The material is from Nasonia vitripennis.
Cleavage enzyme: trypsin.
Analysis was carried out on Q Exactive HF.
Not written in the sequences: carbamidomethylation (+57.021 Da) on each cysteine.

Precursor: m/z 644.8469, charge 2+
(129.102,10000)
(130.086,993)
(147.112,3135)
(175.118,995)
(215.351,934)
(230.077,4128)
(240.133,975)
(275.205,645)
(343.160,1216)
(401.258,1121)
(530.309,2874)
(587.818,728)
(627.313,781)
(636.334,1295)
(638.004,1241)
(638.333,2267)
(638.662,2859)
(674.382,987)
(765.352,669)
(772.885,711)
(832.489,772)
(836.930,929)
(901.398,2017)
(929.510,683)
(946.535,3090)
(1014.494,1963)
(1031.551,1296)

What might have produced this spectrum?
  NDINNSKDIKK [99%]

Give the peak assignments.
147.112 -> y1 +K, 275.205 -> y2 +K, 832.489 -> y7, 946.535 -> y8 +N, 530.309 -> y9^2+ +I, 587.818 -> y10^2+ +D, 230.077 -> b2 +ND, 343.160 -> b3 +I, 901.398 -> b8, 1014.494 -> b9 +I, 129.102 -> y1-H2O, 130.086 -> y1-NH3, 929.510 -> y8-NH3, 636.334 -> precursor-NH3^2+

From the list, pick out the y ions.
y1, y2, y7, y8, y9 and y10.